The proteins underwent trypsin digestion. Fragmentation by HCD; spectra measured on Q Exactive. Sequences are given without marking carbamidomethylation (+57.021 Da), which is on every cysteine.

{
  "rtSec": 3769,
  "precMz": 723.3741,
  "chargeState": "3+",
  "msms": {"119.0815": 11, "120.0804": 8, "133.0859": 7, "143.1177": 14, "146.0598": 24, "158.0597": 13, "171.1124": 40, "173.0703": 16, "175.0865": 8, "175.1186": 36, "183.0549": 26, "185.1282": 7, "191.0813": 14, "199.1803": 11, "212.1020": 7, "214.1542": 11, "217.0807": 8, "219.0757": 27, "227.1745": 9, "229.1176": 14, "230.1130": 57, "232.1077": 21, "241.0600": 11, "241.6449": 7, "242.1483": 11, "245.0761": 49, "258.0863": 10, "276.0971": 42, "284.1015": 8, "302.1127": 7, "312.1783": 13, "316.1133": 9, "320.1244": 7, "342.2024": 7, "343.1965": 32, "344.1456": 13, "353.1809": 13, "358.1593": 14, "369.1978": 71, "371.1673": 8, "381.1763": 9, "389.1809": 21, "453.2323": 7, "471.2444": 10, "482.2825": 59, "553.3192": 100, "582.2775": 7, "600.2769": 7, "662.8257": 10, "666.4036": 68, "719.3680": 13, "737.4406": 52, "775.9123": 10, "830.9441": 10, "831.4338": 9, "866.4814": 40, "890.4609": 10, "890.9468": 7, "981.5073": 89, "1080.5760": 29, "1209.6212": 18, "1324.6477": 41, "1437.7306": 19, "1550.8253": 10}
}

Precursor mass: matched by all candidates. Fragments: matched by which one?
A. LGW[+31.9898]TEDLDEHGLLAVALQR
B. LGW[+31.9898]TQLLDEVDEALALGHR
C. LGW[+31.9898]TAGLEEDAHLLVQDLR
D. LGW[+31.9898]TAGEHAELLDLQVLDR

Candidate B. Count the b and y ions that match: 4 for A, 21 for B, 8 for C and 6 for D.

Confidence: high, 90%
Ion assignments: 143.1177 -> a2 | 171.1124 -> b2 | 175.1186 -> y1 | 185.1282 -> internal AL | 199.1803 -> internal LL-CO | 212.1020 -> internal TQ-H2O | 214.1542 -> internal QL-CO | 217.0807 -> internal DE-CO | 227.1745 -> internal LL | 229.1176 -> internal LD | 230.1130 -> internal TQ | 241.6449 -> y4++ | 242.1483 -> internal QL | 245.0761 -> internal DE | 276.0971 -> internal GW[+31.9898] | 302.1127 -> internal W[+31.9898]T-H2O | 312.1783 -> y2 | 316.1133 -> internal DEA | 320.1244 -> internal W[+31.9898]T | 342.2024 -> internal LLD | 343.1965 -> internal TQL | 344.1456 -> internal DEV | 358.1593 -> internal LDE | 369.1978 -> y3 | 371.1673 -> b3-H2O | 389.1809 -> b3 | 471.2444 -> internal LLDE | 482.2825 -> y4 | 553.3192 -> y5 | 600.2769 -> b5-H2O | 662.8257 -> y12++ | 666.4036 -> y6 | 719.3680 -> y13++ | 737.4406 -> y7 | 775.9123 -> y14++ | 831.4338 -> y15-NH3++ | 866.4814 -> y8 | 890.4609 -> y16++ | 981.5073 -> y9 | 1080.5760 -> y10 | 1209.6212 -> y11 | 1324.6477 -> y12 | 1437.7306 -> y13 | 1550.8253 -> y14